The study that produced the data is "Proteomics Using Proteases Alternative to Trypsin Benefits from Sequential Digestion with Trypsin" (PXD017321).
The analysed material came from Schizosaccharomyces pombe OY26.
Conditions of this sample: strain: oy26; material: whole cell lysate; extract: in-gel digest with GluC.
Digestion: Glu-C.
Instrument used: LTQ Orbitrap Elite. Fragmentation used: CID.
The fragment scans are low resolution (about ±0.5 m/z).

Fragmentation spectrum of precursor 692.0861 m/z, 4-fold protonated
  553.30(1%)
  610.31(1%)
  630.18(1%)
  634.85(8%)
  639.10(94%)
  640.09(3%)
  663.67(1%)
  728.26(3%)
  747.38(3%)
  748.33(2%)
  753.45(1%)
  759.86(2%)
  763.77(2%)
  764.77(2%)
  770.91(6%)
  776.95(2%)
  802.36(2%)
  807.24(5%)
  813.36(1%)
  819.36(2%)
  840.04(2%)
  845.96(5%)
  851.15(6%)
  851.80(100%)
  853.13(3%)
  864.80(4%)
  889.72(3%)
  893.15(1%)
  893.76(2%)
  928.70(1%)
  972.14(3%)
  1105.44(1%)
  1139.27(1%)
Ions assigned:
747.38	y7
972.14	y18^2
851.80	y23^3
748.33	y7 13C
Leading candidate: VNPQQQKSQDSSSFVTEKPASSEKE (probable, 90%)
Chemical formula: C115H185N33O46; Calculated mass: 2764.3151 Da; Share of listed intensity explained: 39%; Bond coverage: 3 of 24; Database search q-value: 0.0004; Neutral mass: 2764.315 Da